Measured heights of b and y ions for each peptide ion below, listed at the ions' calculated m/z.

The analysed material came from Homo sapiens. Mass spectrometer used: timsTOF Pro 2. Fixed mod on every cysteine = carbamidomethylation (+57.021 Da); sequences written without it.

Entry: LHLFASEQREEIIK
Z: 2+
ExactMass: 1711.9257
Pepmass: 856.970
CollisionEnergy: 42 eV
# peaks
{"mz": 251.150, "i": 58} [b2]
{"mz": 260.197, "i": 61} [y2]
{"mz": 364.234, "i": 100} [b3]
{"mz": 502.324, "i": 61} [y4]
{"mz": 511.303, "i": 48} [b4]
{"mz": 582.340, "i": 35} [b5]
{"mz": 631.366, "i": 58} [y5]
{"mz": 669.372, "i": 56} [b6]
{"mz": 787.467, "i": 53} [y6]
{"mz": 798.414, "i": 27} [b7]
{"mz": 915.526, "i": 31} [y7]
{"mz": 1044.568, "i": 53} [y8]
{"mz": 1131.600, "i": 13} [y9]
{"mz": 1202.638, "i": 13} [y10]
{"mz": 1211.617, "i": 13} [b10]
{"mz": 1340.659, "i": 12} [b11]
{"mz": 1349.706, "i": 26} [y11]
{"mz": 1453.743, "i": 72} [b12]
{"mz": 1462.790, "i": 53} [y12]
//

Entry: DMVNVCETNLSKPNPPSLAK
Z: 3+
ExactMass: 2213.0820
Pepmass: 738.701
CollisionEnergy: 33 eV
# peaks
{"mz": 247.075, "i": 57} [b2]
{"mz": 346.143, "i": 57} [b3]
{"mz": 460.186, "i": 62} [b4]
{"mz": 476.285, "i": 28} [y9²⁺]
{"mz": 519.801, "i": 100} [y10²⁺]
{"mz": 559.254, "i": 49} [b5]
{"mz": 576.343, "i": 74} [y11²⁺]
{"mz": 612.372, "i": 23} [y6]
{"mz": 633.364, "i": 41} [y12²⁺]
{"mz": 683.888, "i": 37} [y13²⁺]
{"mz": 726.414, "i": 14} [y7]
{"mz": 744.845, "i": 56} [b13²⁺]
{"mz": 748.409, "i": 11} [y14²⁺]
{"mz": 823.467, "i": 37} [y8]
{"mz": 828.425, "i": 30} [y15²⁺]
{"mz": 877.959, "i": 49} [y16²⁺]
{"mz": 934.980, "i": 89} [y17²⁺]
{"mz": 984.515, "i": 80} [y18²⁺]
{"mz": 1034.495, "i": 26} [b19²⁺]
{"mz": 1038.594, "i": 34} [y10]
{"mz": 1265.721, "i": 60} [y12]
//

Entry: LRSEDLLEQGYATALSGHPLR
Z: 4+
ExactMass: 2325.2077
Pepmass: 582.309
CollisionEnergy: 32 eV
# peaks
{"mz": 288.203, "i": 84} [y2]
{"mz": 385.256, "i": 53} [y3]
{"mz": 522.315, "i": 53} [y4]
{"mz": 579.336, "i": 67} [y5]
{"mz": 601.294, "i": 100} [b5]
{"mz": 666.368, "i": 91} [y6]
{"mz": 685.862, "i": 32} [y13²⁺]
{"mz": 714.378, "i": 66} [b6]
{"mz": 750.384, "i": 83} [y14²⁺]
{"mz": 806.926, "i": 83} [y15²⁺]
{"mz": 827.462, "i": 13} [b7]
{"mz": 850.489, "i": 14} [y8]
{"mz": 951.537, "i": 63} [y9]
//

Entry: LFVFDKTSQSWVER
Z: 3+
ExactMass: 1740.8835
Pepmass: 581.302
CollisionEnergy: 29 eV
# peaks
{"mz": 261.160, "i": 27} [b2]
{"mz": 360.228, "i": 46} [b3]
{"mz": 403.230, "i": 34} [y3]
{"mz": 533.782, "i": 18} [b9²⁺]
{"mz": 560.791, "i": 36} [y9²⁺]
{"mz": 589.309, "i": 41} [y4]
{"mz": 618.304, "i": 69} [y10²⁺]
{"mz": 676.341, "i": 9} [y5]
{"mz": 691.839, "i": 81} [y11²⁺]
{"mz": 741.373, "i": 100} [y12²⁺]
{"mz": 804.400, "i": 9} [y6]
{"mz": 814.907, "i": 38} [y13²⁺]
{"mz": 891.432, "i": 60} [y7]
{"mz": 992.480, "i": 48} [y8]
{"mz": 1120.575, "i": 11} [y9]
{"mz": 1235.601, "i": 9} [y10]
//

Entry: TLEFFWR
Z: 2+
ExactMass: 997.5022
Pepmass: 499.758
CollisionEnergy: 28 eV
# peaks
{"mz": 508.267, "i": 91} [y3]
{"mz": 638.318, "i": 14} [b5]
{"mz": 655.335, "i": 51} [y4]
{"mz": 784.378, "i": 100} [y5]
{"mz": 897.462, "i": 74} [y6]
//

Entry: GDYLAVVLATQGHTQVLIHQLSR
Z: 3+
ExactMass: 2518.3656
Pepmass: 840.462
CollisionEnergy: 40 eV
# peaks
{"mz": 336.119, "i": 76} [b3]
{"mz": 375.235, "i": 20} [y3]
{"mz": 377.222, "i": 73} [y6²⁺]
{"mz": 433.764, "i": 55} [y7²⁺]
{"mz": 449.203, "i": 70} [b4]
{"mz": 503.294, "i": 56} [y4]
{"mz": 520.240, "i": 62} [b5]
{"mz": 619.309, "i": 100} [b6]
{"mz": 640.353, "i": 73} [y5]
{"mz": 666.381, "i": 26} [y11²⁺]
{"mz": 694.891, "i": 50} [y12²⁺]
{"mz": 718.377, "i": 37} [b7]
{"mz": 753.437, "i": 39} [y6]
{"mz": 758.921, "i": 10} [y13²⁺]
{"mz": 809.445, "i": 43} [y14²⁺]
{"mz": 831.461, "i": 9} [b8]
{"mz": 844.963, "i": 85} [y15²⁺]
{"mz": 866.521, "i": 56} [y7]
{"mz": 901.505, "i": 90} [y16²⁺]
{"mz": 902.498, "i": 60} [b9]
{"mz": 951.039, "i": 41} [y17²⁺]
{"mz": 965.589, "i": 31} [y8]
{"mz": 1000.574, "i": 47} [y18²⁺]
{"mz": 1036.092, "i": 35} [y19²⁺]
{"mz": 1092.634, "i": 9} [y20²⁺]
{"mz": 1093.648, "i": 9} [y9]
{"mz": 1194.695, "i": 22} [y10]
{"mz": 1231.679, "i": 9} [y22²⁺]
{"mz": 1325.685, "i": 9} [b13]
{"mz": 1388.776, "i": 46} [y12]
{"mz": 1516.834, "i": 10} [y13]
{"mz": 1617.882, "i": 9} [y14]
{"mz": 1688.919, "i": 10} [y15]
//